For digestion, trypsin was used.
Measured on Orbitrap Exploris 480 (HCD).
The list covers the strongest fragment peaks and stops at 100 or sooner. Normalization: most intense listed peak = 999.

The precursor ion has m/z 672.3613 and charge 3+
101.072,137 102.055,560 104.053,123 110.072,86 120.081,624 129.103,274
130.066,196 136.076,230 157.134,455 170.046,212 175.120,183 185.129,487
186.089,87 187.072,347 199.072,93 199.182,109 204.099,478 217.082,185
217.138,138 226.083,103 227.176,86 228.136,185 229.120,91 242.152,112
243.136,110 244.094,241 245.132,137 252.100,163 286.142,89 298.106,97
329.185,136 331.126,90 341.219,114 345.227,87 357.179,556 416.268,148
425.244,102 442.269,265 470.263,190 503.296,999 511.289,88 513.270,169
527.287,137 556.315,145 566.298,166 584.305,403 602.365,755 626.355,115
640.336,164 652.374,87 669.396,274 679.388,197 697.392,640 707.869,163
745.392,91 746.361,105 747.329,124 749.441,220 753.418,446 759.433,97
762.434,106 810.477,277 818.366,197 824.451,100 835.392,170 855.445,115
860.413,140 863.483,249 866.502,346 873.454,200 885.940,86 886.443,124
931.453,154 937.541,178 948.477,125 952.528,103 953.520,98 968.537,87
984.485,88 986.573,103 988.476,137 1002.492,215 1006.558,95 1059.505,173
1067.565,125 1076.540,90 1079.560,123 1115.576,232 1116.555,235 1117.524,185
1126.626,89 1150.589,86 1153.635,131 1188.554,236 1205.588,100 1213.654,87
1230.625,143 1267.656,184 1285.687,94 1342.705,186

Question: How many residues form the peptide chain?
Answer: Number of residues: 20.

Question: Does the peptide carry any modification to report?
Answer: No, there is none to report.

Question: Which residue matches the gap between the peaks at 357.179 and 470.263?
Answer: A residue mass of 113.084, that of leucine or isoleucine (L/I), matches the observed gap of 113.084.

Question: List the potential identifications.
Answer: LAGDLGGLIEQIRTGTSENA [probable]

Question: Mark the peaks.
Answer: y2 (204.099) | y8 (835.392) | y9 (948.477) | y10 (1076.540) | y11 (1205.588) | b2 (185.129) | b3 (242.152) | b4 (357.179) | b5 (470.263) | b6 (527.287) | b7 (584.305) | b8 (697.392) | b9 (810.477) | y2-H2O (186.089) | y2-NH3 (187.072) | y8-NH3 (818.366) | y9-NH3 (931.453) | y10-NH3 (1059.505) | y11-NH3 (1188.554) | y13-NH3^2 (707.869) | b7-H2O (566.298) | b8-H2O (679.388) | a2 (157.134) | a4 (329.185) | a5 (442.269) | a7 (556.315) | a8 (669.396) | int. LGG (228.136) | int. AGD (244.094) | int. GDL (286.142) | int. SEN (331.126) | int. LGGL (341.219) | immonium Q (101.072) | immonium E (102.055)

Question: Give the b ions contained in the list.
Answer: b2, b3, b4, b5, b6, b7, b8 and b9.